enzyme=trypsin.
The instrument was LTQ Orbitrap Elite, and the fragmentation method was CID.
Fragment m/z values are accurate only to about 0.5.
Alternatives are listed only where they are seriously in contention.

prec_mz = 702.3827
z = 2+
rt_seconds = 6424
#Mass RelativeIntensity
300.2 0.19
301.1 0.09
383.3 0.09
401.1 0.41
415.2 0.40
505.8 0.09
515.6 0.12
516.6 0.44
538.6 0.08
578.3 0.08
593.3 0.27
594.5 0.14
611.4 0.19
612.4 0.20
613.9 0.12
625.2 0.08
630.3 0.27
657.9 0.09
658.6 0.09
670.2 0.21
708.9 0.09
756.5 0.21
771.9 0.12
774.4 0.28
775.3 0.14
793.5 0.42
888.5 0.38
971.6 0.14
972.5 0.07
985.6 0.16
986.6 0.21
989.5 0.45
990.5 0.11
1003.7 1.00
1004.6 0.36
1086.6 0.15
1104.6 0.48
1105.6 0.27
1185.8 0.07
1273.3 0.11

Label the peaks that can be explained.
300.2 = b3 | 383.3 = b4-H2O | 401.1 = b4 | 415.2 = y3 | 593.3 = b6-H2O | 611.4 = b6 | 612.4 = y5-H2O | 630.3 = y5 | 756.5 = b7-H2O | 774.4 = b7 | 793.5 = y6 | 888.5 = b8 | 971.6 = b9-H2O | 989.5 = b9 | 990.5 = b9 13C | 1003.7 = y8 | 1004.6 = y8 13C | 1086.6 = b10 | 1104.6 = y9 | 1105.6 = y9 13C | 1185.8 = y10-H2O

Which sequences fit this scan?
{"TVVTPLYNTPWL": "99%"}

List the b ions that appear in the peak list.
b3, b4, b6, b7, b8, b9 and b10.

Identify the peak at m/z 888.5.
The annotation at m/z 888.5 is b8, which stands for the first 8 residues (TVVTPLYN), charge 1+.

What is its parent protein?
Aldehyde dehydrogenase 1 (LOC123071905, D8L9J1, Triticum aestivum), residues 489 to 500; it is shared, with other genes numbering 2.

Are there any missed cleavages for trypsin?
None.